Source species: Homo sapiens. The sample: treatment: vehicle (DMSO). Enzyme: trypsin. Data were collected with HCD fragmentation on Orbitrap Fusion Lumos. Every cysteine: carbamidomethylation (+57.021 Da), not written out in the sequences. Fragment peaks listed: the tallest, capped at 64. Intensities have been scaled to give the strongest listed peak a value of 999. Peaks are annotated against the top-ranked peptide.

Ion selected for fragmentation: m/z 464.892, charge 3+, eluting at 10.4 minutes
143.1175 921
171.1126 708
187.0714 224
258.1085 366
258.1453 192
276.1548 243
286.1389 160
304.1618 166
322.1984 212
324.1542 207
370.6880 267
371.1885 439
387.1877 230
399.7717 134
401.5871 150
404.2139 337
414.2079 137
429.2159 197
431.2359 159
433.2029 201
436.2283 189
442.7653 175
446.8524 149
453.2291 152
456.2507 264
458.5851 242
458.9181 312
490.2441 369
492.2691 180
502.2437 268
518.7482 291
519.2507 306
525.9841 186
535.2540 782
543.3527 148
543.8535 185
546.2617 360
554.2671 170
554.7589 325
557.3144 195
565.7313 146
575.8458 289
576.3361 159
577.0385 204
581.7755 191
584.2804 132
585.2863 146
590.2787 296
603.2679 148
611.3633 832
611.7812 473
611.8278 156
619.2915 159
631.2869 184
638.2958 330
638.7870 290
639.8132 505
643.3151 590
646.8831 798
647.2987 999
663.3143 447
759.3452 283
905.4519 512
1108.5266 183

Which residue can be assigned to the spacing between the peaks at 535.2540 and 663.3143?
Observed difference: 128.0603. Matching residue: glutamine (Q). Residue mass: 128.0586.

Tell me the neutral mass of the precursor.
The calculation (m/z − 1.00728) × 3 returns 1391.654 Da.

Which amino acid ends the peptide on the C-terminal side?
Lysine [K].

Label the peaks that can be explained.
| m/z | ion |
|---|---|
| 276.1548 | y2+ +EK |
| 404.2139 | y3+ +Q |
| 535.2540 | y4+ +M |
| 663.3143 | y5+ +Q |
| 905.4519 | y6+ +K(+114.04) |
| 453.2291 | y6++ |
| 518.7482 | y7++ +M |
| 554.2671 | y8++ +A |
| 611.7812 | y9++ +D |
| 647.2987 | y10++ +A |
| 171.1126 | b2+ +VA |
| 286.1389 | b3+ +D |
| 387.1877 | y3-NH3+ |
| 603.2679 | y9-NH3++ |
| 638.2958 | y10-H2O++ |
| 638.7870 | y10-NH3++ |
| 143.1175 | a2+ |
| 258.1453 | a3+ |
| 258.1085 | ADA internal |
| 502.2437 | MK(+114.04)Q internal |
| 519.2507 | y7++ isotope |

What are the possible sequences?
- VADAMK(+114.04)QMQEK, probability 99%

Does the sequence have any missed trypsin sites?
Missed sites: 0.

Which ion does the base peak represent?
Peak at m/z 647.2987, assigned y10++: the last 10 residues (ADAMKQMQEK), charge 2+.